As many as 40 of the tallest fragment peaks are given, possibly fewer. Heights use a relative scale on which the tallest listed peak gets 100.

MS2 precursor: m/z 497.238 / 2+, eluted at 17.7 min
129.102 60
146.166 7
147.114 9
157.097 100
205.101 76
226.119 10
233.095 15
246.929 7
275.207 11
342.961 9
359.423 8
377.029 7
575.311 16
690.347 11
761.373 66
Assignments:
* 147.114 = y1 +K
* 275.207 = y2 +K
* 575.311 = y5 +GNE
* 690.347 = y6 +D
* 761.373 = y7 +A
* 233.095 = b2 +TM
* 129.102 = y1-H2O
* 205.101 = a2
Candidate sequences:
1. TMADGNEKK - 99%
Calculated mass: 992.4597 Da
Share of listed intensity explained: 64%
Bonds covered: 5 of 8
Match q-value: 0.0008
From protein: 14-3-3 protein eta (YWHAH, Q04917)
Taxon: Homo sapiens
Measured neutral mass: 992.461 Da

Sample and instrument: Species sampled: Homo sapiens. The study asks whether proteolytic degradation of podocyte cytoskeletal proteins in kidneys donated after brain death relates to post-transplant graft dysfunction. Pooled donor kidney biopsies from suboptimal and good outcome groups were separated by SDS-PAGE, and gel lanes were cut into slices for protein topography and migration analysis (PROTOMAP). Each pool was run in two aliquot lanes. Sample details: run type: fraction series; material: kidney cortex biopsy, pooled; fraction: gel slice 18. Digestion protease: trypsin. Spectra were acquired on Q Exactive HF.